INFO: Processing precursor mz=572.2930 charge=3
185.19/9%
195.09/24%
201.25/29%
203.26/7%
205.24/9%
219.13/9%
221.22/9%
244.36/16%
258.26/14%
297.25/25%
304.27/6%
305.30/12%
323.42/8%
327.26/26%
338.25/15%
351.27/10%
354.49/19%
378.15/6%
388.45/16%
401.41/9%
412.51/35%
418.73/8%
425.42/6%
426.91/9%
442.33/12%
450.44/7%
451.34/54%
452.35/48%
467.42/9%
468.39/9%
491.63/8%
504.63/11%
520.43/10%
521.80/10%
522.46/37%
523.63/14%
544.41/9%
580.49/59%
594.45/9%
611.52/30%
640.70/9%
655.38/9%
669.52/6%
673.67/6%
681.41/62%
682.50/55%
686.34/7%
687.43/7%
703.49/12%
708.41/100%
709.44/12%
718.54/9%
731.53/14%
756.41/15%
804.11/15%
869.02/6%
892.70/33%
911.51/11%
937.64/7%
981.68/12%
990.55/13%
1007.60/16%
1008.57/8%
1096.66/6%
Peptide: [iTRAQ8plex]-FNDPNDPC[Carbamidomethyl]K[iTRAQ8plex], probability 0.99
Molecular formula: C60[13C]14H115N19[15N]2O23S
Calculated mass: 1713.8606 Da
Precursor mass error: -2.0 ppm
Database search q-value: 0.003
Residues the ladder does not order: F1-D3
Assignments:
412.51,y4++
451.34,y1
504.63,b6++
611.52,y2
681.41,b3
708.41,y3
709.44,y3 iso1
937.64,y5
990.55,b6-NH3
1007.60,b6
1008.57,b6 iso1

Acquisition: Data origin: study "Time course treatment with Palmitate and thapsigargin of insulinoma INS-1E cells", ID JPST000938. The sample is from Rattus rattus. Experimental condition: material: INS-1E insulinoma cells; strain: INS-1E. Peptides were produced with trypsin as the protease. Mass spectrometer: LTQ Orbitrap Velos. Fragmentation method: CID. Fragment masses are of low resolution, good to about 0.5 m/z.